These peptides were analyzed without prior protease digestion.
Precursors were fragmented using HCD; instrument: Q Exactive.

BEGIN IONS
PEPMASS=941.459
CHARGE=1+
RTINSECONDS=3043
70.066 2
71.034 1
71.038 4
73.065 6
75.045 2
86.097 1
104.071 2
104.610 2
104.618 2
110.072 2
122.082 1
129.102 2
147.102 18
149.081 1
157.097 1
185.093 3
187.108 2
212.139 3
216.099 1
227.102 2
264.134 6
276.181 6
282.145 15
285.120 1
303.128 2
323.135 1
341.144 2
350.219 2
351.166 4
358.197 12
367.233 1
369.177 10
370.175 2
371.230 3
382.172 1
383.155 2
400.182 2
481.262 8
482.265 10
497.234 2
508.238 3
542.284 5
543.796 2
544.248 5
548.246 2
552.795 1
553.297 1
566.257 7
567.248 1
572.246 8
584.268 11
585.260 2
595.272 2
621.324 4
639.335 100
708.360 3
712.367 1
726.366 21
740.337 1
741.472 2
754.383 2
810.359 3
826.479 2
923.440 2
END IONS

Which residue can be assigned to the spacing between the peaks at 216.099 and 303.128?
That is a gap of 87.029, so it matches serine (S) (residue mass 87.032).

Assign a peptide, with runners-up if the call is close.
{"SQSPPSPEL": 0.99}

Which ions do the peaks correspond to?
70.066 (Imm-P) | 86.097 (Imm-L/I) | 157.097 (internal-SP-CO) | 185.093 (internal-SP) | 216.099 (b(2)+) | 227.102 (internal-PE) | 264.134 (internal-SPP-H2O) | 282.145 (internal-SPP) | 303.128 (b(3)+) | 358.197 (y(3)+) | 369.177 (internal-SPPS) | 382.172 (b(4)-H2O+) | 383.155 (b(4)-NH3+) | 400.182 (b(4)+) | 497.234 (b(5)+) | 508.238 (internal-PPSPE) | 542.284 (y(5)+) | 566.257 (b(6)-H2O+) | 567.248 (b(6)-NH3+) | 584.268 (b(6)+) | 621.324 (y(6)-H2O+) | 639.335 (y(6)+) | 708.360 (y(7)-H2O+) | 726.366 (y(7)+) | 810.359 (b(8)+) | 923.440 (p-H2O+)

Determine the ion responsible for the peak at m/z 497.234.
The peak at m/z 497.234 is the ion b(5)+, which here means the first 5 residues (SQSPP), charge 1+.

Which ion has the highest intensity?
Peak m/z 639.335 -> y(6)+: the last 6 residues (PPSPEL), charge 1+.

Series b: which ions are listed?
b2, b3, b4, b5, b6 and b8.